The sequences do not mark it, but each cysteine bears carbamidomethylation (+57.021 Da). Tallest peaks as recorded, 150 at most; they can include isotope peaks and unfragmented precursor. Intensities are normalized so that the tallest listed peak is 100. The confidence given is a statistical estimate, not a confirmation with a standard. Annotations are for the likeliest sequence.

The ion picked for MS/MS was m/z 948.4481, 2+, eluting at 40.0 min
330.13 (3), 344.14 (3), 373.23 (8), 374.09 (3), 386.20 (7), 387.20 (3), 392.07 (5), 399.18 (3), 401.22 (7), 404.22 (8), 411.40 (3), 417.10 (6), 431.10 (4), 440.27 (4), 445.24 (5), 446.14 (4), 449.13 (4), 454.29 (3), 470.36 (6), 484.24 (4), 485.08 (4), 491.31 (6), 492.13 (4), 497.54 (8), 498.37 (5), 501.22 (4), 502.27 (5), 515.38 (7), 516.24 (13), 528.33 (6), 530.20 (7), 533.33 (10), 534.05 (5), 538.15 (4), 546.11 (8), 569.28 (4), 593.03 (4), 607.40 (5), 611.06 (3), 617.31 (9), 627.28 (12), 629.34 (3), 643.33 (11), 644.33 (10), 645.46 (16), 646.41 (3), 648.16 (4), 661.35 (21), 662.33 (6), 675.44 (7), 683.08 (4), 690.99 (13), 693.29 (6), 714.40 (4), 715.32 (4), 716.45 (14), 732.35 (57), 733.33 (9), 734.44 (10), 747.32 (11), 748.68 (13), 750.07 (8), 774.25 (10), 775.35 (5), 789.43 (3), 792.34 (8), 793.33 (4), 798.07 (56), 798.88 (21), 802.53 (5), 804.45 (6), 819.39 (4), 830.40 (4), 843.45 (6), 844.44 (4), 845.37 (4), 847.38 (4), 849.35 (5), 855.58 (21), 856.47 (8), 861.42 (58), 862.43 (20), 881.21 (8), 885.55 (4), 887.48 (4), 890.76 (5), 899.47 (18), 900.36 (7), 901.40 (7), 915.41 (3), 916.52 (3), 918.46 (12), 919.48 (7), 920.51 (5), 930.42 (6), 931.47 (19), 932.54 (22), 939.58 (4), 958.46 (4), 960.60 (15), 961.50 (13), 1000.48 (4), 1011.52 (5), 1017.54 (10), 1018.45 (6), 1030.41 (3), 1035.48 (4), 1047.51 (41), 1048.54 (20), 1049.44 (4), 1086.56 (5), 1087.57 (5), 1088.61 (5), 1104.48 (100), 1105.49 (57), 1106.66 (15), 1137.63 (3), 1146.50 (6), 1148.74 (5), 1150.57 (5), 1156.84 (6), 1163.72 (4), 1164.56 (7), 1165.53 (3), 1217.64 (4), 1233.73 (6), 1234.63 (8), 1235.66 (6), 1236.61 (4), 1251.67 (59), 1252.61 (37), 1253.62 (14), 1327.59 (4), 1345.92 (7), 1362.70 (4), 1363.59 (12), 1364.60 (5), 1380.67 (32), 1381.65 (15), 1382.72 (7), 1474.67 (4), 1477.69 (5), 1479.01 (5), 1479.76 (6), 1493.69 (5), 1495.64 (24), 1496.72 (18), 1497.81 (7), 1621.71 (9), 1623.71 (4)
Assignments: 404.22 y3 +EKK, 533.33 y4 +E, 661.35 y5 +Q, 732.35 y6 +A, 861.42 y7 +E, 960.60 y8 +V, 1047.51 y9 +S, 1104.48 y10 +G, 1251.67 y11 +F, 1380.67 y12 +E, 690.99 y12^2, 1495.64 y13 +D, 748.68 y13^2, 798.07 y14^2 +V, 855.58 y15^2 +D, 401.22 b4, 516.24 b5 +D, 645.46 b6 +E, 792.34 b7 +F, 849.35 b8 +G, 1035.48 b10 +SV, 1164.56 b11 +E, 1363.59 b13 +AQ, 1621.71 b15 +EE, 386.20 y3-H2O, 643.33 y5-H2O, 714.40 y6-H2O, 843.45 y7-H2O, 1086.56 y10-H2O, 1234.63 y11-NH3, 1362.70 y12-H2O, 1477.69 y13-H2O, 627.28 b6-H2O, 774.25 b7-H2O, 918.46 b9-H2O, 1017.54 b10-H2O, 1146.50 b11-H2O, 1474.67 b14-H2O, 373.23 a4, 617.31 a6, 646.41 b6 M+1, 662.33 y5 M+1, 733.33 y6 M+1, 793.33 b7 M+1, 862.43 y7 M+1, 919.48 b9-H2O M+1, 1018.45 b10-H2O M+1, 1048.54 y9 M+1, 1105.49 y10 M+1, 1165.53 b11 M+1, 1252.61 y11 M+1, 1364.60 b13 M+1, 1381.65 y12 M+1, 1496.72 y13 M+1
Candidate: VSDVDEFGSVEAQEEKK [99%]
PTMs: none
Formula: C80H126N20O33
Theoretical neutral mass: 1894.8796 Da
Intensity explained: 62%
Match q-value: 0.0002
From protein: Methylcytosine dioxygenase TET2 (TET2, Q6N021)
Location: 1423-1439
Organism: Homo sapiens
Order not fixed by the main ion series: V1-S2

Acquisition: The peptides result from digestion with trypsin. Acquired on LTQ Orbitrap Elite with CID. Fragments were measured at unit resolution, so match them within 0.5 m/z.